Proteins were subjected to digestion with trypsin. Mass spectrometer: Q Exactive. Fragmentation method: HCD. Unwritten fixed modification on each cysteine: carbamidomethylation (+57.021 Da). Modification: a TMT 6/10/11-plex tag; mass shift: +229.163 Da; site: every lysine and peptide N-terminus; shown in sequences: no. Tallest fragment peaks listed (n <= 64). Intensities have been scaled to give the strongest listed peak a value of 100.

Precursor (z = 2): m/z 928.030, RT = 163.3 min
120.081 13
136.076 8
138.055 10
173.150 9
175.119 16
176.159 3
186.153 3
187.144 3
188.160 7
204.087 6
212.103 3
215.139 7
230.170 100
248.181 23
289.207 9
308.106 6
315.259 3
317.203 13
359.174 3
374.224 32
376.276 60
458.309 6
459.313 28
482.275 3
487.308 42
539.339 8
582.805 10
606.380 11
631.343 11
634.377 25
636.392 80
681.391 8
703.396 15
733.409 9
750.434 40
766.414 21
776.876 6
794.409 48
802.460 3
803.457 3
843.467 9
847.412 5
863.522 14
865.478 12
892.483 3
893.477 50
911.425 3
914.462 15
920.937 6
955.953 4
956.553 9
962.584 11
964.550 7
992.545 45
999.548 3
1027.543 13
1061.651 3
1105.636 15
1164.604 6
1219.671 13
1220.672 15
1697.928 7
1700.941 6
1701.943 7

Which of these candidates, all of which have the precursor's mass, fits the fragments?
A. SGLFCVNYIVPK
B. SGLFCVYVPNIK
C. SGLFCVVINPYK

Answer: C

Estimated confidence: 99%
What each peak is:
y1: 376.276
y2: 539.339
y3: 636.392
y4: 750.434
y5: 863.522
y6: 962.584
y7: 1061.651
b1: 317.203
b2: 374.224
b3: 487.308
b4: 634.377
b5: 794.409
b6: 893.477
b7: 992.545
b8: 1105.636
b9: 1219.671
y4-NH3: 733.409
a1: 289.207
a3: 459.313
a4: 606.380
a5: 766.414
a6: 865.478
a7: 964.550
internal NP: 212.103
internal FC: 308.106
internal CVV: 359.174
imm(F): 120.081
imm(Y): 136.076
intact tag: 230.170
b9 M+1: 1220.672